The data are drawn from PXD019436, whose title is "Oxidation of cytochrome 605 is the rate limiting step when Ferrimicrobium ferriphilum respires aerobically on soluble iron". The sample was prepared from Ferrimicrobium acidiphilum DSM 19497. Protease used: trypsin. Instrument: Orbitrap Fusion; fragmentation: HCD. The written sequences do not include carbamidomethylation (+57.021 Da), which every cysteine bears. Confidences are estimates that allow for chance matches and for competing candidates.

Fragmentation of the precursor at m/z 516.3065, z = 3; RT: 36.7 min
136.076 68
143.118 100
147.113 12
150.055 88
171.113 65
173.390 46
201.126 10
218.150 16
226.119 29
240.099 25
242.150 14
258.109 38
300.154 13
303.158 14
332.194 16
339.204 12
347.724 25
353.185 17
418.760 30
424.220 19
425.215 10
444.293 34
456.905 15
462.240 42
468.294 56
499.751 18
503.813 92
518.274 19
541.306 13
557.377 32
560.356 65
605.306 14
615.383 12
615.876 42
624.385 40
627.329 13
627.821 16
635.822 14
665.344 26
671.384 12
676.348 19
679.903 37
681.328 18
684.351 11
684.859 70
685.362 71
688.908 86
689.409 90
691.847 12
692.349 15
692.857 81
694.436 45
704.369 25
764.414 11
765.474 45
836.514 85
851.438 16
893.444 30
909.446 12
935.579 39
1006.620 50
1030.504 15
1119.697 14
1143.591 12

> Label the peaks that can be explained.
- 444.293: y4
- 557.377: y5 +L
- 694.436: y6 +H
- 347.724: y6²⁺
- 765.474: y7 +A
- 836.514: y8 +A
- 418.760: y8²⁺
- 935.579: y9 +V
- 468.294: y9²⁺
- 1006.620: y10 +A
- 503.813: y10²⁺
- 1119.697: y11 +I
- 560.356: y11²⁺
- 624.385: y12²⁺ +Q
- 688.908: y13²⁺ +E
- 171.113: b2 +AV
- 300.154: b3 +E
- 541.306: b5 +QI
- 339.204: y6-NH3²⁺
- 615.876: y12-NH3²⁺
- 679.903: y13-H2O²⁺
- 143.118: a2
- 240.099: internal EQ-H2O
- 242.150: internal QI
- 258.109: internal EQ
- 689.409: y13²⁺ isotope

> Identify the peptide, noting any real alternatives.
AVEQIAVAAHLGVIR [almost certain]

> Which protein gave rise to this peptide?
Methionine aminopeptidase (map, A0A0D8FXP9), residues 148 to 162.

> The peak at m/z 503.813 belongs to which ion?
You are looking at y10²⁺ at m/z 503.813, which corresponds to the last 10 residues (AVAAHLGVIR), charge 2+.

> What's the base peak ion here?
For m/z 143.118, the assignment is a2: the first 2 residues (AV), charge 1+, minus CO.

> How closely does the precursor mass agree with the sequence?
-0.9 ppm, based on a calculated m/z of 516.3070.